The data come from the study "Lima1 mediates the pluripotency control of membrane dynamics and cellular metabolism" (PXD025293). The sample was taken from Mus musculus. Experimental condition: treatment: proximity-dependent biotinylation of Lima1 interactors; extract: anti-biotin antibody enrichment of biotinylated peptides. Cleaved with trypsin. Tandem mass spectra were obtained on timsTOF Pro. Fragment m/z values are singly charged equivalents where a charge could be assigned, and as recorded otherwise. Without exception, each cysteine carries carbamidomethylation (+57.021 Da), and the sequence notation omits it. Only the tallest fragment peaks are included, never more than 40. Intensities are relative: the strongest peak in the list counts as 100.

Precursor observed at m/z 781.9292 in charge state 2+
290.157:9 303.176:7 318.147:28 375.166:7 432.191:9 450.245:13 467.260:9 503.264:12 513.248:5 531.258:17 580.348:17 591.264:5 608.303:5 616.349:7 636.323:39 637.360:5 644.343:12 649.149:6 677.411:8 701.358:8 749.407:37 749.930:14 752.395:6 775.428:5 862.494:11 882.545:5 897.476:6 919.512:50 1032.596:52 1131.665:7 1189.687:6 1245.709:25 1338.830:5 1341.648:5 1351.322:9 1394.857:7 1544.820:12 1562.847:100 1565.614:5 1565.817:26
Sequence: M(+15.99)GIGGVLGLLWFQR - secure, 99%
Modifications: oxidation on M1
Precursor mass error: -0.0 ppm
Bond coverage: 10 of 13
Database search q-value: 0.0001
Order not shown by the fragments: M1-I3, Q13-R14
What each peak is: 290.16 (a3); 303.18 (y2); 318.15 (b3); 375.17 (b4); 432.19 (b5); 450.25 (y3); 467.26 (b6-CH4SO); 503.26 (a6); 513.25 (b6-H2O); 531.26 (b6); 580.35 (b7-CH4SO); 616.35 (a7); 636.32 (y4); 637.36 (b8-CH4SO); 644.34 (b7); 701.36 (b8); 749.41 (y5); 749.93 (parent-CH4SO++); 862.49 (y6); 919.51 (y7); 1032.60 (y8); 1131.67 (y9); 1245.71 (y11); 1562.85 (parent)